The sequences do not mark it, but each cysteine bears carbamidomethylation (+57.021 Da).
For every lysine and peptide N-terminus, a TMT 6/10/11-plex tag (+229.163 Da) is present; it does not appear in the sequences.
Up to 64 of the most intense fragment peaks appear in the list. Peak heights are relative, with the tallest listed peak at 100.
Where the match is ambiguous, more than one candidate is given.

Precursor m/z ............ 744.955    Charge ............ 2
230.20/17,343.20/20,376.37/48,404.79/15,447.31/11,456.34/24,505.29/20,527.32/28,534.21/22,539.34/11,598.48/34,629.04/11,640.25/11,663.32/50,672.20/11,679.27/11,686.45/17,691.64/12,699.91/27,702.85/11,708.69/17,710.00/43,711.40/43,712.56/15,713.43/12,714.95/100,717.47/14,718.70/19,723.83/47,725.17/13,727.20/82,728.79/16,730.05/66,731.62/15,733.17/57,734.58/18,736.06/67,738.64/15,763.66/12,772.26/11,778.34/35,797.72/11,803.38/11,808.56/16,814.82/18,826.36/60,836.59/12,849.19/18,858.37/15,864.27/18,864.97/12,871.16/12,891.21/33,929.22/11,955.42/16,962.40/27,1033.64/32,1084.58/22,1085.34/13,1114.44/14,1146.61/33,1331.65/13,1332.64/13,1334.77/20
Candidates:
1) ILAAIDEASK | almost certain
Modified residues: only the fixed ones | Chemical formula: C61[13C]8H119N13[15N]2O20 | Calculated monoisotopic mass: 1487.8965 Da | Cleavages seen: 8 of 9 | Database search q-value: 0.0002 | From protein: Apolipoprotein A-I (APOA1, P15497) | Observed mass: 1487.895 Da | Residues the ladder does not order: A8-S9
Assignments: b1 = 343.20 | y1 = 376.37 | b2 = 456.34 | b3 = 527.32 | y3 = 534.21 | b4 = 598.48 | y4 = 663.32 | b5 = 711.40 | b5+i = 712.56 | precursor-H2O(2+) = 736.06 | y5 = 778.34 | b6-H2O = 808.56 | b6 = 826.36 | y6 = 891.21 | b7 = 955.42 | y7 = 962.40 | y8 = 1033.64 | y9 = 1146.61

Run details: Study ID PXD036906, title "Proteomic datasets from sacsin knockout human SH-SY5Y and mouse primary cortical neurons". The material is from Mus musculus. Proteolytic enzyme: trypsin. Which fragmentation method? CID. MS2 resolution: low (0.5 m/z tolerance).